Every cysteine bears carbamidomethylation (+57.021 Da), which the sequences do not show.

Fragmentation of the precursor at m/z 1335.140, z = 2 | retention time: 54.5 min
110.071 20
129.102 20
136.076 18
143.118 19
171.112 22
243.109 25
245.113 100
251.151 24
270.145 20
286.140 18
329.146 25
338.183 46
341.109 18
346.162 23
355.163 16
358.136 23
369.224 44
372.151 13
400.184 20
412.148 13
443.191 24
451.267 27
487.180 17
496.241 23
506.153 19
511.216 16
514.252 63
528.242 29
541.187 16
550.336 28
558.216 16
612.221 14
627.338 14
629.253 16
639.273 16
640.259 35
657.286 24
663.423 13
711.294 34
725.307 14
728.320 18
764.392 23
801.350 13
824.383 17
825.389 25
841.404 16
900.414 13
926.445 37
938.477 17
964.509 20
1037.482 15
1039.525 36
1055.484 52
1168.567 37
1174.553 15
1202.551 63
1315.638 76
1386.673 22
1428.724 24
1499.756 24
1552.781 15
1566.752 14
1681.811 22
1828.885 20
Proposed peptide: AVDNQEALFETCDIVSLHIPATPE
Estimated confidence: high
Also possible: none
PTMs: only the fixed ones; Molecular formula: C116H181N29O41S; Monoisotopic mass: 2668.2690 Da; Bond coverage: 15 of 23; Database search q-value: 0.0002; Measured neutral mass: 2668.265 Da; Termini: one end was not made by the enzyme; Order not shown by the fragments: A1-V2, T11-V15, S16-L17, P20-A21, P23-E24
Peak labels: 110.071: H immonium, 143.118: a2, 171.112: b2, 245.113: y2, 270.145: internal-PAT, 286.140: b3, 329.146: internal-VDN, 338.183: internal-SLH, 346.162: y3, 358.136: internal-DNQ, 372.151: internal-NQE, 400.184: b4, 443.191: internal-NQEA, 451.267: internal-SLHI, 487.180: internal-DNQE, 496.241: y5-18, 506.153: internal-ETCD, 511.216: b5-17, 514.252: y5, 528.242: b5, 627.338: y6, 639.273: b6-18, 640.259: b6-17, 657.286: b6, 711.294: b7-17, 728.320: b7, 764.392: y7, 824.383: b8-17, 841.404: b8, 964.509: y9, 1552.781: y14, 1681.811: y15, 1828.885: y16

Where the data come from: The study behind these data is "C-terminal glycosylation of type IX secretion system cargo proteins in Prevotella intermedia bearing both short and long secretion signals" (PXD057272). Material from Prevotella intermedia ATCC 25611 = DSM 20706 was analysed. Experimental condition: strain: ATCC 25611; medium: brain-heart infusion and tryptic soy broth with hemin, vitamin K and cysteine; time: 24 h growth. The digesting enzyme was trypsin. Acquired on Orbitrap Fusion Lumos.